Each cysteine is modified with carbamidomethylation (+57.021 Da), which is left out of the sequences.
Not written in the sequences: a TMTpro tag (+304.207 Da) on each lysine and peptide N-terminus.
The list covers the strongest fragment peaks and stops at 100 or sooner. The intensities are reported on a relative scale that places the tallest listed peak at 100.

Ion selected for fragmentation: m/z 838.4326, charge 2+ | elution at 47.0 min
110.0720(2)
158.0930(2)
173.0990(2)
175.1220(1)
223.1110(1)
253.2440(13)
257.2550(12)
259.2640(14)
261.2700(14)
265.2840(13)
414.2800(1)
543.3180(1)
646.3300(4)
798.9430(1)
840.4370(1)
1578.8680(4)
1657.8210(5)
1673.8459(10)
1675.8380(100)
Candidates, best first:
1) HTAETADTLCPR	strong
Monoisotopic mass: 1674.8320 Da
Error: +11.1 ppm
Bonds covered: 3 of 11
Assigned peaks:
ion	m/z
imm(H)	110.0720
y1-NH3+	158.0930
y1+	175.1220
a1+	414.2800
b2+	543.3180
y5+	646.3300
precursor+	1675.8380

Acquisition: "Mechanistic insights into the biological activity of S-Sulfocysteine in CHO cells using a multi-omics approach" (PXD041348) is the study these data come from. Organism: Cricetulus griseus. Sample details: run type: fraction series; strain: CHO-K1 GS; material: cells; extract: tryptic peptides, high pH reversed-phase fraction; fraction: fraction 1. Proteolytic enzyme: trypsin. Tandem mass spectra were obtained on timsTOF Pro.